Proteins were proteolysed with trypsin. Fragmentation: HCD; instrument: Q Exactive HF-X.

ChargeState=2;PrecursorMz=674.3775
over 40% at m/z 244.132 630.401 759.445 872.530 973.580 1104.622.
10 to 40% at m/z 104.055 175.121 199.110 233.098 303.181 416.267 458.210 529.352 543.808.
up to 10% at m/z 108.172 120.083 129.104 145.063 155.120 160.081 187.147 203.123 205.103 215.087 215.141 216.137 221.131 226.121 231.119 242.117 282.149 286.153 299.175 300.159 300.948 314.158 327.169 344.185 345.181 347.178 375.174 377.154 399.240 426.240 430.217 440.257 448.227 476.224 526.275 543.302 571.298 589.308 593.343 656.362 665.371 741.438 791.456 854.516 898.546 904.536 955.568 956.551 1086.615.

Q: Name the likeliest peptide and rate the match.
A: SGVMTLETLLQR [secure, 99%]

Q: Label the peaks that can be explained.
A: Imm-M 104.055 | b(2) 145.063 | y(1) 175.121 | internal-TL-CO 187.147 | internal-VM-CO 203.123 | internal-MT-CO 205.103 | internal-MT-H2O 215.087 | internal-TL 215.141 | a(3) 216.137 | b(3)-H2O 226.121 | internal-VM 231.119 | internal-MT 233.098 | b(3) 244.132 | y(2)-NH3 286.153 | y(2) 303.181 | internal-TLE 344.185 | a(4) 347.178 | b(4) 375.174 | y(3)-NH3 399.240 | y(3) 416.267 | a(5) 448.227 | b(5)-H2O 458.210 | b(5) 476.224 | y(4) 529.352 | y(9)-H2O²⁺ 543.808 | b(6)-H2O 571.298 | b(6) 589.308 | y(10)-H2O²⁺ 593.343 | y(5) 630.401 | parent-H2O²⁺ 665.371 | y(6)-H2O 741.438 | y(6) 759.445 | y(7)-H2O 854.516 | y(7) 872.530 | y(8)-H2O 955.568 | y(8)-NH3 956.551 | y(8) 973.580 | y(9)-H2O 1086.615 | y(9) 1104.622

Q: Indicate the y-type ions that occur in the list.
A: y1, y2, y3, y4, y5, y6, y7, y8 and y9.

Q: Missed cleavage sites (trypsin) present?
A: The peptide contains none.